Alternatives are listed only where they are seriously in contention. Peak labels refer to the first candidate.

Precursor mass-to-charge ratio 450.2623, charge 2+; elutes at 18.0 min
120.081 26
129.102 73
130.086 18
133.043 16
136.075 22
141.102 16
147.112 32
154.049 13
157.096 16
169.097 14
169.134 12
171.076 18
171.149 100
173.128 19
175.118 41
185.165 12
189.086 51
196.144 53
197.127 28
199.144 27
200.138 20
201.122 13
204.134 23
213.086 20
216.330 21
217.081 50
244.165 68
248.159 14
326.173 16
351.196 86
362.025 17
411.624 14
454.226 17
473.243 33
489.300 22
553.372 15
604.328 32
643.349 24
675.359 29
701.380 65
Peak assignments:
- y_1 +K, 147.112
- y_2 +T, 248.159
- y_4 +LQ, 489.300
- y_5 +D, 604.328
- y_6 +P, 701.380
- y_6++, 351.196
- b_2 +VV, 199.144
- y_1-H2O, 129.102
- y_1-NH3, 130.086
- a_2, 171.149
- internal-PDL, 326.173
- internal-PDLQ, 454.226
Proposed peptides:
1. VVPDLQTK, 99%
Modified residues: none | Theoretical neutral mass: 898.5124 Da | Error: -2.6 ppm | Share of listed intensity explained: 42% | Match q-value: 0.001 | Neutral mass: 898.510 Da | Specificity: one end was not made by the enzyme | Order taken from the database: L5-Q6

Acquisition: Derived from Mus musculus. Conditions of this sample: material: prostate tissue small extracellular vesicles; extract: ultracentrifugation with iodixanol density cushion. Peptides were produced with trypsin as the protease. Note that the data were acquired on Q Exactive HF with HCD fragmentation.